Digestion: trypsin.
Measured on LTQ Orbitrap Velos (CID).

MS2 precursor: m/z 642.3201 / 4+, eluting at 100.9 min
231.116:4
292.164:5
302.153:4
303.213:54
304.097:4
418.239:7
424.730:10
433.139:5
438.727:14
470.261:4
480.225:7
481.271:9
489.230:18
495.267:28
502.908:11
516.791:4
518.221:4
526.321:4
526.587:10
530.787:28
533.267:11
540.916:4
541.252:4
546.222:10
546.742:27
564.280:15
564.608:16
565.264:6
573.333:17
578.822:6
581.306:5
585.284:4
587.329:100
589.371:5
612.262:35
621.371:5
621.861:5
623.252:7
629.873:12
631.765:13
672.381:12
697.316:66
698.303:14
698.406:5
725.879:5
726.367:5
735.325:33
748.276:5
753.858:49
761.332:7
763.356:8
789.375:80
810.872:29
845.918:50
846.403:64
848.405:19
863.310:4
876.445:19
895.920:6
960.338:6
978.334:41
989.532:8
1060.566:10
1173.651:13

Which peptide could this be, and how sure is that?
YKDLQDIIAILGMDELSDDDKR 0.99

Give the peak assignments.
- 292.164: b2
- 302.153: internal LGM
- 303.213: y2
- 304.097: internal GMD
- 418.239: y3
- 433.139: internal GMDE
- 438.727: b7++
- 470.261: internal LQDI
- 480.225: y8-H2O++
- 489.230: y8++
- 495.267: b8++
- 502.908: y13+++
- 526.587: y14+++
- 530.787: b9++
- 533.267: y4
- 546.742: y9++
- 564.280: y15+++
- 587.329: b10++
- 612.262: y10++
- 631.765: y11-H2O++
- 672.381: b12++
- 697.316: y12++
- 735.325: y6
- 753.858: y13++
- 763.356: b6
- 789.375: y14++
- 845.918: y15++
- 848.405: y7
- 876.445: b7
- 989.532: b8
- 1060.566: b9
- 1173.651: b10

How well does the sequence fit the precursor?
Since the calculated m/z is 642.3231, the error works out to -4.6 ppm.

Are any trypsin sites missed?
Missed cleavage count: 2; located after K2 and K21.